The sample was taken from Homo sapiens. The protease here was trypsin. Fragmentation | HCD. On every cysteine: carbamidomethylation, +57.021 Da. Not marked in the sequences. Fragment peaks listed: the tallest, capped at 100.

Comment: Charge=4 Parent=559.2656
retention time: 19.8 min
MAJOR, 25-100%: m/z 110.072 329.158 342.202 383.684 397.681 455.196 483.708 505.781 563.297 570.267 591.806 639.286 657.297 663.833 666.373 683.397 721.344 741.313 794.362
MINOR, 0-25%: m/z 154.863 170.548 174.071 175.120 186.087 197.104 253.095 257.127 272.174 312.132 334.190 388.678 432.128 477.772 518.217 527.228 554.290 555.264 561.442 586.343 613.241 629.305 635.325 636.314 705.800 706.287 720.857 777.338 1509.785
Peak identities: 175.120 = y1; 272.174 = y2; 586.343 = y5; 683.397 = y6; 342.202 = y6 2+; 505.781 = y11 2+; 563.297 = y12 2+; 591.806 = y13 2+; 635.325 = y14 2+; 663.833 = y15 2+; 720.857 = y16 2+; 329.158 = b3; 570.267 = b6; 657.297 = b7; 794.362 = b8; 397.681 = b8 2+; 666.373 = y6-NH3; 554.290 = y12-H2O 2+; 312.132 = b3-NH3; 639.286 = b7-H2O; 777.338 = b8-NH3; 388.678 = b8-H2O 2+; 518.217 = b11-NH3 2+; 629.305 = a7; 186.087 = GGA internal; 257.127 = GGAA internal; 110.072 = immonium H
ID: DGRPGSSHNGSGDGGAAAPSARPR
Posterior probability: 99%
Alternatives: none
Molecular formula: C87H140N36O34
Cleavages seen: 13 of 23
Source protein: Chondroitin sulfate synthase 3 (CHSY3, Q70JA7)
Taxon: Homo sapiens
Precursor neutral mass: 2233.033 Da